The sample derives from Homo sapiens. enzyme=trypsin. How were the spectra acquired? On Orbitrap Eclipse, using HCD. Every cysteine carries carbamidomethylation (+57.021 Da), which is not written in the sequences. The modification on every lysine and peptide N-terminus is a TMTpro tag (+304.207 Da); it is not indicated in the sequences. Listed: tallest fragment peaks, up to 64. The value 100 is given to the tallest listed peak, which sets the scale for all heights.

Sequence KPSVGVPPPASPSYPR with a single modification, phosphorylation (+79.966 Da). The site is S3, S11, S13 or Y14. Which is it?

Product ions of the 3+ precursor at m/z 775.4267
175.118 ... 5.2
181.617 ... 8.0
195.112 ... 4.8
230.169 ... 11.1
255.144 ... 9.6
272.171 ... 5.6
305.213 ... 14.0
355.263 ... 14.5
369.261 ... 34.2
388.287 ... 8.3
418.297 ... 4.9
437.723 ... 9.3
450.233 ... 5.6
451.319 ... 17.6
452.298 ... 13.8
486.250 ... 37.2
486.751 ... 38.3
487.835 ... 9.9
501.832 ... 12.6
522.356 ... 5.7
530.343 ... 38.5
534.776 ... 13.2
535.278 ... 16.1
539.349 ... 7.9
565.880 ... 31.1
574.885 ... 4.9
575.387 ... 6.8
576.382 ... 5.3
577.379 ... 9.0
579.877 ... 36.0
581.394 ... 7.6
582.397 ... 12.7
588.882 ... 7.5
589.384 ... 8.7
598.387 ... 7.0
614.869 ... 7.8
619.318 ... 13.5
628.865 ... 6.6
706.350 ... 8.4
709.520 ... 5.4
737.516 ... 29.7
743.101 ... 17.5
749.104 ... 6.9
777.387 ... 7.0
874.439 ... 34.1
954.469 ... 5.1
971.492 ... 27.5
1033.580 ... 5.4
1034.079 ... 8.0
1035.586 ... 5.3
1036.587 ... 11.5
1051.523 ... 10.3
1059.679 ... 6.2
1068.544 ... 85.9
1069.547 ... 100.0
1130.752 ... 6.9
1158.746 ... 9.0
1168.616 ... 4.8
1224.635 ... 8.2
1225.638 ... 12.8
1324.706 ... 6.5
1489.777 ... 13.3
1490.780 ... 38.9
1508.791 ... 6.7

The modification is placed on S3, which gives KPS[+79.9663]VGVPPPASPSYPR. Judged by y9 2+ at 486.250, y8 at 874.439 and y10 at 1068.544, the fit is to S3 and not to S11. y9 2+ at 486.250, y8 at 874.439 and y10 at 1068.544 can be explained by S3 but not by S13. S3 accounts for y9 2+ at 486.250, y8 at 874.439 and y10 at 1068.544, which Y14 cannot do.

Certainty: very strong
Assignments: 175.12 (y1), 195.11 (int. PP), 255.14 (y2-NH3), 272.17 (y2), 305.21 (cleaved tag), 369.26 (b1 2+), 437.72 (y8 2+), 450.23 (int. PPPAS), 452.30 (b3-H3PO4 2+), 486.25 (y9 2+), 486.75 (y9 2+ 13C), 501.83 (b4-H3PO4 2+), 530.34 (b5-H3PO4 2+), 534.78 (y10 2+), 535.28 (y10 2+ 13C), 579.88 (b6-H3PO4 2+), 619.32 (y5), 628.87 (b6 2+), 706.35 (y6), 709.52 (a1), 737.52 (b1), 777.39 (y7), 874.44 (y8), 954.47 (y9-NH3), 971.49 (y9), 1051.52 (y10-NH3), 1059.68 (b5-H3PO4), 1068.54 (y10), 1069.55 (y10 13C), 1158.75 (b6-H3PO4), 1224.64 (y12), 1489.78 (y15-H3PO4)